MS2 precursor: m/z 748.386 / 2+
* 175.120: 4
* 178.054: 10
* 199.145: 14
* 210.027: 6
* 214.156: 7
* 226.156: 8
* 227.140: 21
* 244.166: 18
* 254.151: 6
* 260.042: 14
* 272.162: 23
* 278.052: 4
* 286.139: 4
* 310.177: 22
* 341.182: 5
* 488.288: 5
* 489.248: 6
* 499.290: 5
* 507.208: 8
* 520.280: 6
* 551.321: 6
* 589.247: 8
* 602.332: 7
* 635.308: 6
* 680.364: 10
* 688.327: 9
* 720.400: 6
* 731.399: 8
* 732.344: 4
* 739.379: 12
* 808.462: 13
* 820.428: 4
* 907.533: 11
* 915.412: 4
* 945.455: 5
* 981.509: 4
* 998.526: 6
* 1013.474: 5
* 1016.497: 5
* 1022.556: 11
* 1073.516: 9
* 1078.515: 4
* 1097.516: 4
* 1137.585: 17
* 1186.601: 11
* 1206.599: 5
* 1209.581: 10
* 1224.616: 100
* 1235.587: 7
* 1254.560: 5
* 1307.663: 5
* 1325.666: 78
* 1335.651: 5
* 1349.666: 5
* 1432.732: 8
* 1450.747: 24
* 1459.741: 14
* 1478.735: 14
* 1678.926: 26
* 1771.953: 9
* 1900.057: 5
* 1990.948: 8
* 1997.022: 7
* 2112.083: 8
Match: [Carbamidomethyl]-LTSDDVKEQIYK
P(correct): 55%
Other possibilities: nothing close
Ions assigned: 244.166 a2 | 254.151 b2-H2O | 272.162 b2 | 310.177 y2 | 341.182 b3-H2O | 499.290 internal KEQI | 551.321 y4 | 589.247 b5 | 680.364 y5 | 739.379 p-H2O 2+ | 808.462 y6 | 907.533 y7 | 945.455 b8 | 1022.556 y8 | 1073.516 b9 | 1137.585 y9 | 1186.601 b10 | 1206.599 y10-H2O | 1224.616 y10 | 1307.663 y11-H2O | 1325.666 y11 | 1349.666 b11

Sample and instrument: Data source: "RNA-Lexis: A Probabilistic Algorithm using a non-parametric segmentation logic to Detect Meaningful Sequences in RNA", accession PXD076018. In terms of species, the sample is from Homo sapiens. Peptides were produced with trypsin as the protease. Source instrument: Orbitrap Exploris 480. Where isotope peaks gave a fragment's charge, it was converted to its singly charged m/z.